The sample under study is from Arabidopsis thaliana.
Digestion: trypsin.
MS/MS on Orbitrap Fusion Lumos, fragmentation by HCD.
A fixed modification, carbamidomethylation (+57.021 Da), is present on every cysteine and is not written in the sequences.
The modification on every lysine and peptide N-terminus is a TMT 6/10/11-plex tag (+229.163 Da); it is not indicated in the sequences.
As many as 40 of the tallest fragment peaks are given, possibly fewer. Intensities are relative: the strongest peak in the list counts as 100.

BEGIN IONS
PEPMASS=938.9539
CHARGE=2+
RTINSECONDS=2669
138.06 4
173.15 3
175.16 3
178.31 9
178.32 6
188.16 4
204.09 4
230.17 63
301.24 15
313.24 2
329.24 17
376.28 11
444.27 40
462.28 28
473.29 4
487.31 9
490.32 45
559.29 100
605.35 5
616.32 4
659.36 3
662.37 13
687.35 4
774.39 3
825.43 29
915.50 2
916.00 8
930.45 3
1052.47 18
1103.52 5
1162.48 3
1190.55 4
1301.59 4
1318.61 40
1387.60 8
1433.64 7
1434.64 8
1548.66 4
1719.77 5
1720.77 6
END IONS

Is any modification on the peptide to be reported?
Yes, specifically deamidation on N3.

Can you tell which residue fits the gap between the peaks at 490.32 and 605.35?
The residue matching the gap of 115.03 is aspartate (D), residue mass 115.03.

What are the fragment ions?
230.17 (cleaved tag), 301.24 (a1), 329.24 (b1), 376.28 (y1), 444.27 (b2), 473.29 (y2-17), 490.32 (y2), 559.29 (b3), 605.35 (y3), 616.32 (b4), 659.36 (a5), 662.37 (y4), 687.35 (b5), 774.39 (b6), 825.43 (y5), 930.45 (precursor-17^2), 1052.47 (b8), 1103.52 (y7), 1190.55 (y8), 1301.59 (y10-17), 1318.61 (y10), 1387.60 (b11), 1433.64 (y11), 1434.64 (y11 isotope), 1548.66 (y12)

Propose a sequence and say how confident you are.
#1 VDN(+0.98)GASYDYGDNK (99%)

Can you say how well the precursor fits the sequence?
m/z (calc) = 938.9519; error = +2.1 ppm.

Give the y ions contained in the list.
y1, y2, y3, y4, y5, y7, y8, y10, y11 and y12.